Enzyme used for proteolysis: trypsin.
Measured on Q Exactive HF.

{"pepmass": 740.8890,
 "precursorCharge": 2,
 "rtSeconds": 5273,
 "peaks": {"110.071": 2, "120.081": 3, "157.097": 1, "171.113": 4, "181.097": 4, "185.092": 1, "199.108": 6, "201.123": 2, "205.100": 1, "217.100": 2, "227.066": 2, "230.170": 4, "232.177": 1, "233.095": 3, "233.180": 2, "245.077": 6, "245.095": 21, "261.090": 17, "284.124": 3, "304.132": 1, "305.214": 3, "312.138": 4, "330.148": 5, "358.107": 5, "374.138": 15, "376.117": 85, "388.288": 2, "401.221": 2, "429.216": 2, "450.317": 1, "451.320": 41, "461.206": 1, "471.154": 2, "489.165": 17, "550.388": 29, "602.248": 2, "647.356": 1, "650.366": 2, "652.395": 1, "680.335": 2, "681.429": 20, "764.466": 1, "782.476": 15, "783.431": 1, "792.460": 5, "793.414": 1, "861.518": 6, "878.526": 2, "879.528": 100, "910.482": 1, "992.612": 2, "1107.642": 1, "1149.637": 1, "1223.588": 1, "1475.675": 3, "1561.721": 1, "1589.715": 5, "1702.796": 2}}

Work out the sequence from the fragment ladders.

Given a precursor m/z of 740.8890 and a charge of 2+, the neutral mass equals 1479.763 Da.

y series from the C-terminal end, starting value H2O + H+ (19.018):
y1 451.320: +432.302 = K(+304.21)
y2 550.388: +99.068 = V
y3 681.429: +131.041 = M
y4 782.476: +101.047 = T
y5 879.528: +97.052 = P
y6 992.612: +113.084 = L/I
y7 1107.642: +115.030 = D
MH+ exceeds the last y ion by 373.13, corresponding to a stretch of undetermined residues

b series, reading in from the N-terminus, initial value a proton (1.007):
b2 245.095: +244.088 = possibly D + E, or M(+15.99) + P (order not shown)
b3 374.138: +129.043 = E
b4 489.165: +115.027 = D
b5 602.248: +113.083 = L/I

Partial sequence: {244.088}EDLPTMVK[+304.2071]. Read L as L or I.

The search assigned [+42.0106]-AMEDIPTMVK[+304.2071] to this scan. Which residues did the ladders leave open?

The gap of 244.088 is [+42.0106]-AM, calculated 244.088.
Its calculated mass is 1479.764 Da, and the precursor gives 1479.763.

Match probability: 0.99
Interpreted peaks: 451.320 [y1 +K[+304.2071]], 550.388 [y2 +V], 681.429 [y3 +M], 782.476 [y4 +T], 879.528 [y5 +P], 992.612 [y6 +I], 1107.642 [y7 +D], 245.095 [b2 +[+42.0106]-AM], 374.138 [b3 +E], 489.165 [b4 +D], 602.248 [b5 +I], 764.466 [y4-H2O], 861.518 [y5-H2O], 471.154 [b4-H2O], 217.100 [a2], 171.113 [internal PT-CO], 181.097 [internal PT-H2O], 199.108 [internal PT], 205.100 [internal TM-CO], 227.066 [internal ED-H2O], 233.095 [internal TM], 245.077 [internal ED], 261.090 [internal ME], 312.138 [internal PTM-H2O], 330.148 [internal PTM], 358.107 [internal MED-H2O], 376.117 [internal MED], 429.216 [internal PTMV], 305.214 [intact tag]